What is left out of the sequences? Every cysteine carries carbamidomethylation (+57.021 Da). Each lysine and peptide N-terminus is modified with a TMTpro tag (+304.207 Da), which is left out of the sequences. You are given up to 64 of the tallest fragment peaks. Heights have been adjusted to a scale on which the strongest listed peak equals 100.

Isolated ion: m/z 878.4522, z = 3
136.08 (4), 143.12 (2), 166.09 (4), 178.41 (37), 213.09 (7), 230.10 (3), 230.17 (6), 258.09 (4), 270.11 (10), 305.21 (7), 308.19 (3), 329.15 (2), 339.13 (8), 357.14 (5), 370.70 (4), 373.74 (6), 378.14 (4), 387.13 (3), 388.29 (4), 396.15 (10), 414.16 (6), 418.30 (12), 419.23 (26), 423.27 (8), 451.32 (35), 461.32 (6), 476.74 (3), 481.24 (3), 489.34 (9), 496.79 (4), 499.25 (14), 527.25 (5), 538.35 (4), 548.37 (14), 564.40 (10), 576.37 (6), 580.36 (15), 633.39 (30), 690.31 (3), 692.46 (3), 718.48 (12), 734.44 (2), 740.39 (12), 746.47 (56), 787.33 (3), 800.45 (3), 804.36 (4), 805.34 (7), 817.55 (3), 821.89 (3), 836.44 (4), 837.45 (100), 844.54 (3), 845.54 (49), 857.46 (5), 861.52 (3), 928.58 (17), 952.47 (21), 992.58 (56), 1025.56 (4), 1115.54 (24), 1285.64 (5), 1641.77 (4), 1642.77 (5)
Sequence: LASGIVM(+15.99)PDGSGIYDPCEK
Match confidence: very high
Formula: C102[13C]14H187N23[15N]4O37S2
Precursor error: -1.0 ppm
Share of listed intensity explained: 76%
Bond coverage: 14 of 18
Source protein: Interleukin enhancer-binding factor 3 (ILF3, Q12906)
Neutral mass: 2632.335 Da
Termini: one end was not made by the enzyme
Stretches of unproven order: P8-S11, G12-I13
Fragment matches: 451.32 y1 +K, 580.36 y2 +E, 740.39 y3 +C, 370.70 y3++, 837.45 y4 +P, 419.23 y4++, 952.47 y5 +D, 476.74 y5++, 1115.54 y6 +Y, 1285.64 y8 +GI, 1641.77 y12, 418.30 b1 +L, 489.34 b2 +A, 576.37 b3 +S, 633.39 b4 +G, 746.47 b5 +I, 845.54 b6 +V, 992.58 b7 +M(+15.99), 928.58 b7-CH4SO, 548.37 a3, 718.48 a5, 817.55 a6, 213.09 int. PD, 230.10 int. PC-CO, 258.09 int. PC, 270.11 int. PDG, 357.14 int. PDGS, 387.13 int. PCE, 414.16 int. PDGSG, 527.25 int. PDGSGI, 136.08 immonium Y, 305.21 tag ion, 1642.77 y12 isotope

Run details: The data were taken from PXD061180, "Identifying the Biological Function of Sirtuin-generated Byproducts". Species sampled: Homo sapiens. Recorded for this sample: strain: HCT116; material: cell lysate; extract: soluble fraction after 48-58 °C heat gradient; multiplexed treatments: water control, O-acetyl-ADP-ribose, ADP-ribose, nicotinamide, NAD, AMP (1 mM each). Digestion protease: trypsin. Peptides were fragmented with HCD and the spectra were recorded on Orbitrap Fusion Lumos.